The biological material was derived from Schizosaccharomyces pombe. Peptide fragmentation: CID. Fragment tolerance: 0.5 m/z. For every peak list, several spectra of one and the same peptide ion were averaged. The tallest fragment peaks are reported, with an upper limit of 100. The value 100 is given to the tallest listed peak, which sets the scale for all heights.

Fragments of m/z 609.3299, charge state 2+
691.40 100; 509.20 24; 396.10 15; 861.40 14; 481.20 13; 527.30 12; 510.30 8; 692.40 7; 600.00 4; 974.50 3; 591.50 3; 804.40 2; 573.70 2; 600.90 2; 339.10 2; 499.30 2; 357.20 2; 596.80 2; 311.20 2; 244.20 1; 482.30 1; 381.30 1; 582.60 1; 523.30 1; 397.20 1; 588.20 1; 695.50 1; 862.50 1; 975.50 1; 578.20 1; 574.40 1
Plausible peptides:
* ENIGIPAAASFK | 99%
Calculated monoisotopic mass: 1216.6452 Da; Share of listed intensity explained: 77%; Protein: Bifunctional purine biosynthesis protein ade10 (ade10, O74928); Position in protein: 248-259; Species: Schizosaccharomyces pombe; Order not shown by the fragments: E1-N2, P6-K12
Labelled peaks: 396.10 (b4-H2O+) | 509.20 (b5-H2O+) | 527.30 (b5+) | 691.40 (y7+) | 692.40 (y7+ 13C) | 804.40 (y8+) | 861.40 (y9+) | 862.50 (y9+ 13C) | 974.50 (y10+) | 975.50 (y10+ 13C)